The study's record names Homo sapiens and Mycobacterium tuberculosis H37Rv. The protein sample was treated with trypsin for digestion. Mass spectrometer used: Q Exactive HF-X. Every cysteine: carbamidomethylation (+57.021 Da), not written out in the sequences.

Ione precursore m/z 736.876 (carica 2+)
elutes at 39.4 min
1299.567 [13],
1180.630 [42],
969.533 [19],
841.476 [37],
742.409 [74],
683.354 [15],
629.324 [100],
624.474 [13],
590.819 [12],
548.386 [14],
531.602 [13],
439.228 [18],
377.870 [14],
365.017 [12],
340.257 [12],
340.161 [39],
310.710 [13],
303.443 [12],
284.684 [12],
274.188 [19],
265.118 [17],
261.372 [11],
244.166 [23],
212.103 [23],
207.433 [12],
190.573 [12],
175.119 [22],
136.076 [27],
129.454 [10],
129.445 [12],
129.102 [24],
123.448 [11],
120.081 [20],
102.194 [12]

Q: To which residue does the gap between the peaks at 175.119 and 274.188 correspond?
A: The observed gap, 99.069, agrees with the residue mass of valine (V), 99.068.

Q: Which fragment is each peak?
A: 175.119 y1 | 274.188 y2 | 629.324 y5 | 742.409 y6 | 841.476 y7 | 969.533 y8 | 1180.630 y10 | 590.819 y10++ | 265.118 a2 | 212.103 int PN | 340.161 int PNQ | 439.228 int PNQV | 136.076 Y immonium

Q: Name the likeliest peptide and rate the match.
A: EYPNQVLPEEVR
Posterior probability: 99%

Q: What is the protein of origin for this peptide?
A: Phosphate-specific transport system accessory protein PhoU homolog 1 (phoU1, P9WI97, Mycobacterium tuberculosis), residues 107 to 118.

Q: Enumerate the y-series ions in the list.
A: y1, y2, y5, y6, y7, y8 and y10.

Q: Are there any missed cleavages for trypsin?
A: No missed sites.

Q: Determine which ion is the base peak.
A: That's y5 at m/z 629.324, in other words the last 5 residues (PEEVR), charge 1+.